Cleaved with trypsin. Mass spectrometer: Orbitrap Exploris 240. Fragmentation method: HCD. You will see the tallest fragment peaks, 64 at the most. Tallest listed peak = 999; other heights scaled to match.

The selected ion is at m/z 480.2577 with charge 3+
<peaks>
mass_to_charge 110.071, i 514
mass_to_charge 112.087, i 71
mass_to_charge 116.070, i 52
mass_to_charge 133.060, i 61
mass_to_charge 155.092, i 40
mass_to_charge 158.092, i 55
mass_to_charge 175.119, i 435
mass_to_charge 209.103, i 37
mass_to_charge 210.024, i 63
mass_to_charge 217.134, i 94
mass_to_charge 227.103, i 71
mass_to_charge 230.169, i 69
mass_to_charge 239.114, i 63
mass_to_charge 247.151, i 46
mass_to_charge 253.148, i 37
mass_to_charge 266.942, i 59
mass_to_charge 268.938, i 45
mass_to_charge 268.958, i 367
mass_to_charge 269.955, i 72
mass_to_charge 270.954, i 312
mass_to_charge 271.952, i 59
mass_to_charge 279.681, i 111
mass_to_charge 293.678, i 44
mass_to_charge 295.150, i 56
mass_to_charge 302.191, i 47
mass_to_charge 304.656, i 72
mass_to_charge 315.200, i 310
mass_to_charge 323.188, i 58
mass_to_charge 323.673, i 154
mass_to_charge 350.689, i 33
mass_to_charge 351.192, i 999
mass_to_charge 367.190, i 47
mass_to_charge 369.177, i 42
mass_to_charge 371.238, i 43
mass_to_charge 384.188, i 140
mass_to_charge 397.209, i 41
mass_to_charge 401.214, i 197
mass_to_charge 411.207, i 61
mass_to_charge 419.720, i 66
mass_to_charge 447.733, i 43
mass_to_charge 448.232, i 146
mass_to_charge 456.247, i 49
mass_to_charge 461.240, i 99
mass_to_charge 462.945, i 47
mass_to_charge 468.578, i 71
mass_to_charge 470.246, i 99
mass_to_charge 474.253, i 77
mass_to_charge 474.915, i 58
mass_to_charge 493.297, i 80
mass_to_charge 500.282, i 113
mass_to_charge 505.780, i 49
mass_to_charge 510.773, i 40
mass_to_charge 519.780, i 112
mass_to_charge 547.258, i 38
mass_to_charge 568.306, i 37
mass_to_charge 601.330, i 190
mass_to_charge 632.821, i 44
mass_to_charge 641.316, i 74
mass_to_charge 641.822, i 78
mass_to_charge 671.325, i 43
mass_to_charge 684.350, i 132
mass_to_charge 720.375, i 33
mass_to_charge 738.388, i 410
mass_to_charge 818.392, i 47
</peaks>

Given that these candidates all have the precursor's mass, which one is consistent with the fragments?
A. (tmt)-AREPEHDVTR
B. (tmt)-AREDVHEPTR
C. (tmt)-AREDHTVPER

The answer is C. Matched fragment ions of the b and y series: 3 for A, 5 for B and 12 for C.

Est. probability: 99%
Fragment matches: 351.192 = b4^2, 110.071 = immonium H, 175.119 = y1, 738.388 = y6, 401.214 = y3, 601.330 = y5, 384.188 = y3-NH3, 684.350 = b4-NH3, 500.282 = y4, 519.780 = b7^2, 461.240 = b6-H2O^2, 470.246 = b6^2, 474.253 = p-H2O^3, 227.103 = int PE, 112.087 = immonium R-NH3, 230.169 = cleaved tag, 419.720 = b5^2, 239.114 = int HT, 411.207 = b5-NH3^2, 158.092 = y1-NH3, 293.678 = b3^2, 632.821 = b9^2, 510.773 = b7-H2O^2, 568.306 = b8^2, 720.375 = y6-H2O